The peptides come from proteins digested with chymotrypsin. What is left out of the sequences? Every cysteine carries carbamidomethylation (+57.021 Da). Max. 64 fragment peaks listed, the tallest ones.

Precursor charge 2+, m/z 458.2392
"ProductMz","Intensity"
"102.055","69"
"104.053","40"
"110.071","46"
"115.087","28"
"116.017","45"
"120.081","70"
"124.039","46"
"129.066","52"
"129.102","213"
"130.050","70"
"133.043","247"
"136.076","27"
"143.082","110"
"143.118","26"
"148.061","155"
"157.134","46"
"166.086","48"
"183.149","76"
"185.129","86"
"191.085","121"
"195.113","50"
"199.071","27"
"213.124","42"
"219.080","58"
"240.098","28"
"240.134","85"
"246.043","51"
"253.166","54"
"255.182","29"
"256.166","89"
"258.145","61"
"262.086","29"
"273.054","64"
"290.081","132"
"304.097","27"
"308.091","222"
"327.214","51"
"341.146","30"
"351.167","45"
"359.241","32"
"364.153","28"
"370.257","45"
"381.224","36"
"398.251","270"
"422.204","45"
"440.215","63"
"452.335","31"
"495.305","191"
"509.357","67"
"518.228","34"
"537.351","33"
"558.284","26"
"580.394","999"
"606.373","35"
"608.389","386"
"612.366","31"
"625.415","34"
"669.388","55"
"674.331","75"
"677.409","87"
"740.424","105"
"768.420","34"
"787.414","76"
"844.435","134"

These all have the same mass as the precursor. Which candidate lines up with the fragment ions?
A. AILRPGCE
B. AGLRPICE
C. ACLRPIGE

The answer is B. Count the b and y ions that match: 6 for A, 11 for B and 3 for C.

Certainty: 99%
Ions assigned:
* 102.055 = immonium E
* 129.066 = b2
* 130.050 = y1-H2O
* 133.043 = immonium C(cam)
* 148.061 = y1
* 290.081 = y2-H2O
* 308.091 = y2
* 327.214 = internal GLR
* 370.257 = a4
* 381.224 = b4-NH3
* 398.251 = b4
* 495.305 = b5
* 518.228 = y4
* 580.394 = a6
* 608.389 = b6
* 674.331 = y5
* 740.424 = a7
* 768.420 = b7
* 787.414 = y6
* 844.435 = y7